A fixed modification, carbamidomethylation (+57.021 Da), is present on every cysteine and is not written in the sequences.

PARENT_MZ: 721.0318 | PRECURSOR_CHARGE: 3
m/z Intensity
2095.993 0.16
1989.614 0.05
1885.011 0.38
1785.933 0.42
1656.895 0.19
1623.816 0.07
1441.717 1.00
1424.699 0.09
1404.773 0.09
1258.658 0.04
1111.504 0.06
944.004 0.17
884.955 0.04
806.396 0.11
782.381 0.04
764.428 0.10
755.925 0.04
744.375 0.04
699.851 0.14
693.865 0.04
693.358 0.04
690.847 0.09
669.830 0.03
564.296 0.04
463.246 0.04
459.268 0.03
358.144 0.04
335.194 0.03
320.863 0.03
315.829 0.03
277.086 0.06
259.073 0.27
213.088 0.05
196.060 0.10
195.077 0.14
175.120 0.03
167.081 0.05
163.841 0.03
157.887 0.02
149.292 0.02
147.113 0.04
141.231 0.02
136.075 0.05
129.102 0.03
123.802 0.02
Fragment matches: [(147.113, "y1 +K"), (335.194, "y3 +TS"), (463.246, "y4 +Q"), (564.296, "y5 +T"), (806.396, "y7 +NQ"), (1258.658, "y11"), (764.428, "y13++ +LR"), (1656.895, "y14 +E"), (1785.933, "y15 +E"), (1885.011, "y16 +V"), (277.086, "b2 +EM(ox)"), (129.102, "y1-H2O"), (755.925, "y13-NH3++"), (884.955, "y15-NH3++"), (213.088, "b2-CH4SO"), (259.073, "b2-H2O"), (358.144, "b3-H2O"), (1111.504, "b9-H2O"), (669.830, "b11-NH3++")]
Assignment: EM(ox)VEELRPEIINQTQTSK (confident, 99%)
PTMs: oxidation on M2 | Molecular formula: C90H153N25O34S | Theoretical neutral mass: 2160.0732 Da | Precursor error: +0.1 ppm | Backbone bonds with an ion: 10 of 17 | Observed mass: 2160.074 Da

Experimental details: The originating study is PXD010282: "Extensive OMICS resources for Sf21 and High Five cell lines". Species in the dataset: Spodoptera frugiperda and Trichoplusia ni. Sample details: strain: High Five; material: cells; extract: tryptic peptides, high pH reversed-phase prefractionated; method: MaxQuant Andromeda peak list, HCD FTMS. The protein sample was treated with trypsin for digestion. Processing: isotope clusters collapsed and converted to charge 1; other peaks left as measured.